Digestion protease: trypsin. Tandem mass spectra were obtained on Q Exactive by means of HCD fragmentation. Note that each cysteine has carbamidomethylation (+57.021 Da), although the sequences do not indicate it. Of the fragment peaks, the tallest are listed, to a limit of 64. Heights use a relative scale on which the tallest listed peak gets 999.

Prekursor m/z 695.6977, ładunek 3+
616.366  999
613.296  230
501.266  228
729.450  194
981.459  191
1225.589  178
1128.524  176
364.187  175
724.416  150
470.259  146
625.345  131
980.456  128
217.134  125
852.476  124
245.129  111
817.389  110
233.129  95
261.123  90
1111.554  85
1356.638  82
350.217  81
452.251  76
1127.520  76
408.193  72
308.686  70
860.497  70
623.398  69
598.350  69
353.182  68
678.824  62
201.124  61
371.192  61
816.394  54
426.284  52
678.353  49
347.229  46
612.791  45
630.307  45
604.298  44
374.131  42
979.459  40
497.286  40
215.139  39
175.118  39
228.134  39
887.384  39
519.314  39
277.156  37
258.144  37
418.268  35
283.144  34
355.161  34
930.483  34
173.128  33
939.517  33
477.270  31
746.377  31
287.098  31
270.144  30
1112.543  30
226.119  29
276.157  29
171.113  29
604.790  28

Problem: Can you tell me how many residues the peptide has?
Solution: Its length is 19 residues.

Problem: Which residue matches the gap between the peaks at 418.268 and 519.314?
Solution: The match is threonine (T): gap 101.046, residue mass 101.048.

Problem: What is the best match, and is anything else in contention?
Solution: VLHFQVQSGDNMIPTATVK
Confidence: 99%

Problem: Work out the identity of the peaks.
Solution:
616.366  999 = y6
613.296  230 = b11(2+)
501.266  228 = none
729.450  194 = y7
981.459  191 = none
1225.589  178 = b11
1128.524  176 = none
364.187  175 = none
724.416  150 = b6
470.259  146 = b8(2+)
625.345  131 = b5
980.456  128 = none
217.134  125 = none
852.476  124 = b7
245.129  111 = none
817.389  110 = none
233.129  95 = none
261.123  90 = none
1111.554  85 = b10
1356.638  82 = b12
350.217  81 = b3
452.251  76 = none
1127.520  76 = none
408.193  72 = none
308.686  70 = y6(2+)
860.497  70 = y8
623.398  69 = none
598.350  69 = y6-H2O
353.182  68 = none
678.824  62 = b12(2+)
201.124  61 = y4-NH3(2+)
371.192  61 = internal PTAT
816.394  54 = none
426.284  52 = none
678.353  49 = none
347.229  46 = y3
612.791  45 = none
630.307  45 = none
604.298  44 = b11-H2O(2+)
374.131  42 = internal SGDN
979.459  40 = none
497.286  40 = b4
215.139  39 = none
175.118  39 = none
228.134  39 = internal QV
887.384  39 = none
519.314  39 = y5
277.156  37 = none
258.144  37 = none
418.268  35 = y4
283.144  34 = none
355.161  34 = none
930.483  34 = none
173.128  33 = none
939.517  33 = b8
477.270  31 = none
746.377  31 = none
287.098  31 = internal GDN
270.144  30 = internal PTA
1112.543  30 = none
226.119  29 = none
276.157  29 = none
171.113  29 = none
604.790  28 = b11-NH3(2+)

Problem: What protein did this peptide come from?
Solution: 2-isopropylmalate synthase (leuA, O67862), residues 395 to 413.

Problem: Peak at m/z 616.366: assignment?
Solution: Assignment for m/z 616.366: y6, i.e. the last 6 residues (PTATVK), charge 1+.

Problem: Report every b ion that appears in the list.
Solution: b3, b4, b5, b6, b7, b8, b10, b11 and b12.